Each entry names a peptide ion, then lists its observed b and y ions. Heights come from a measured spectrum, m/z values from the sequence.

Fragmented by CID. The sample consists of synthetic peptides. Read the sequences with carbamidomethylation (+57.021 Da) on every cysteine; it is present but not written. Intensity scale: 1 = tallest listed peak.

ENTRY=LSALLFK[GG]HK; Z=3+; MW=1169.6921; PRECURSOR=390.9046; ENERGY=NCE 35
#peak_mz	Relative intensity	label
485.795	1.00	y7++
529.311	0.99	y8++
201.123	0.09	b2
450.277	0.07	y6++
526.310	0.02	y3
673.378	0.02	y4
337.193	0.01	y4++
//

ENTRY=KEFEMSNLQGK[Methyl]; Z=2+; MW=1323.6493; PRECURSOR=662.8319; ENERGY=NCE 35
#peak_mz	Relative intensity	label
1067.519	1.00	y9
1196.562	0.65	y10
791.408	0.53	y7
920.451	0.36	y8
573.336	0.17	y5
534.256	0.14	b4
459.293	0.11	y4
346.208	0.09	y3
1107.514	0.08	b9
218.150	0.07	y2
258.145	0.07	b2
598.784	0.07	y10++
405.213	0.06	b3
979.455	0.04	b8
752.328	0.03	b6
866.371	0.03	b7
1164.535	0.03	b10
460.729	0.02	y8++
490.231	0.01	b8++
554.261	0.01	b9++
582.771	0.01	b10++
//

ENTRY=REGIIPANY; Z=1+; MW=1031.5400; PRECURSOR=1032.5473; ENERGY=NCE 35
#peak_mz	Relative intensity	label
851.473	1.00	b8
464.214	0.48	y4
569.341	0.46	b5
737.430	0.34	b7
456.257	0.17	b4
577.298	0.08	y5
343.172	0.05	b3
666.393	0.04	b6
876.446	0.03	y8
296.124	0.02	y2
367.161	0.02	y3
747.404	0.02	y7
//

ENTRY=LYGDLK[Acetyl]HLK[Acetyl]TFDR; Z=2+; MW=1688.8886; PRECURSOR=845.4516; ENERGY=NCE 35
#peak_mz	Relative intensity	label
958.510	1.00	y7
707.378	0.76	y11++
708.367	0.64	y5
821.452	0.46	y6
538.262	0.40	y4
788.910	0.38	y12++
1128.616	0.34	y8
982.536	0.31	b8
1152.641	0.27	b9
869.452	0.26	b7
621.354	0.22	y9++
678.867	0.20	y10++
1515.784	0.18	b12
449.203	0.11	b4
1241.700	0.11	y9
437.214	0.10	y3
732.393	0.10	b6
1413.749	0.10	y11
564.812	0.08	y8++
1253.689	0.06	b10
562.287	0.05	b5
290.146	0.03	y2
479.759	0.03	y7++
1400.757	0.03	b11
1356.727	0.02	y10
277.155	0.01	b2
//

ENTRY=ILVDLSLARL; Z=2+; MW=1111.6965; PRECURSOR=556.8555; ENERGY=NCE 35
#peak_mz	Relative intensity	label
491.308	1.00	b9++
886.536	0.31	y8
787.467	0.15	y7
227.175	0.12	b2
441.271	0.10	b4
472.324	0.08	y4
359.240	0.07	y3
443.771	0.07	y8++
288.203	0.06	y2
672.440	0.06	y6
754.471	0.05	b7
981.609	0.05	b9
326.244	0.04	b3
500.314	0.04	y9++
825.508	0.04	b8
641.387	0.03	b6
999.620	0.01	y9
//

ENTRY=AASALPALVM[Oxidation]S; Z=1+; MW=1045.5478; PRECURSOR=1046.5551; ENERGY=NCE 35
#peak_mz	Relative intensity	label
633.328	1.00	y6
794.477	0.49	b9
941.512	0.47	b10
695.409	0.22	b8
746.412	0.15	y7
582.325	0.09	b7
904.481	0.07	y9
975.518	0.04	y10
817.449	0.03	y8
352.154	0.02	y3
511.287	0.02	b6
536.275	0.02	y5
414.235	0.01	b5
465.238	0.01	y4
//

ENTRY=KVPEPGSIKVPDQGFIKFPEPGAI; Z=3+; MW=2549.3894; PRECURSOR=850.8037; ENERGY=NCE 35
#peak_mz	Relative intensity	label
1162.120	1.00	y22++
1049.073	0.97	y20++
808.456	0.37	b8
1097.599	0.36	b20++
984.551	0.12	b18++
357.213	0.11	y4
758.396	0.11	y14++
1035.620	0.07	b10
1211.654	0.07	y23++
971.556	0.06	y9
1515.784	0.06	y14
624.353	0.05	b12++
730.377	0.05	y7
790.428	0.05	b15++
583.309	0.04	y6
858.472	0.04	y8
911.017	0.04	b17++
1175.646	0.04	y11
1303.704	0.04	y12
454.266	0.03	b4
1000.546	0.03	y19++
1113.594	0.03	y21++
688.383	0.02	b13++
871.977	0.02	y16++
928.519	0.02	y17++
936.551	0.02	b9
1118.625	0.02	y10
1247.699	0.02	b12
518.313	0.01	b10++
709.869	0.01	y13++
//